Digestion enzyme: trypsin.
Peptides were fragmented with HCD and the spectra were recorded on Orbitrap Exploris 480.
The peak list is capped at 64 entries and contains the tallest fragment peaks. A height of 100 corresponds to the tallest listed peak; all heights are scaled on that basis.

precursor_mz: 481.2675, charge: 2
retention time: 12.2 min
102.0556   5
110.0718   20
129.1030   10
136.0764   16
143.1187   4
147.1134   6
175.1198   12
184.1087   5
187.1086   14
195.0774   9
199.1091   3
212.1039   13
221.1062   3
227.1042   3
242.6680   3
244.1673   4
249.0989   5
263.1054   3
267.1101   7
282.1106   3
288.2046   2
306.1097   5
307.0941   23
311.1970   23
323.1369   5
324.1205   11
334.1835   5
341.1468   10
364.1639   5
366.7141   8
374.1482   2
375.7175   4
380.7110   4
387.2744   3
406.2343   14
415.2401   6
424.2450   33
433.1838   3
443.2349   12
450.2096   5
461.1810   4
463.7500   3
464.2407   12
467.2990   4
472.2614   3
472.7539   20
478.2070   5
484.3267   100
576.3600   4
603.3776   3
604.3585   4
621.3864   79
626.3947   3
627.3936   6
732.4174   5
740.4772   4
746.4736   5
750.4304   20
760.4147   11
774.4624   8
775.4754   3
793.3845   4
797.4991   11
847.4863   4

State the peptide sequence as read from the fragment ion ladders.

Converting the precursor at m/z 481.2675 (2+) to neutral mass gives 960.520 Da.

y series, read from the C-terminus, starting from water plus a proton (19.018):
y1 175.1198: +156.1020 = R
y2 288.2046: +113.0848 = L/I
y3 387.2744: +99.0698 = V
y4 484.3267: +97.0523 = P
y5 621.3864: +137.0597 = H
y6 750.4304: +129.0440 = E
y7 847.4863: +97.0559 = P
What remains between the final y ion and the whole peptide (MH+)? 114.04 = N

The b-ion series, read from the N-terminus, with a start of 1.007 (one proton):
b2 212.1039: +211.0966 = a gap that could be N + P
b3 341.1468: +129.0429 = E
b4 478.2070: +137.0602 = H

The matching sequence is NPEHPVLR, which has a calculated mass of 960.514 Da. The mass differences alone cannot distinguish L from I.

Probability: 99%
Fragment annotation: y1 175.12, y2 288.20, y3 387.27, y4 484.33, y4 2+ 242.67, y5 621.39, y5 2+ 311.20, y6 750.43, y6 2+ 375.72, y7 847.49, y7 2+ 424.25, b2 212.10, b3 341.15, b4 478.21, y4-NH3 467.30, y5-NH3 604.36, y6-H2O 732.42, y6-H2O 2+ 366.71, y7-H2O 2+ 415.24, b2-NH3 195.08, b3-H2O 323.14, b3-NH3 324.12, b4-NH3 461.18, a2 184.11, a4 450.21, prec-H2O 2+ 472.26, prec-NH3 2+ 472.75, internal-PE-CO 199.11, internal-PE 227.10, internal-EH-H2O 249.10, internal-EH 267.11, internal-PEH 364.16, imm(E) 102.06, imm(H) 110.07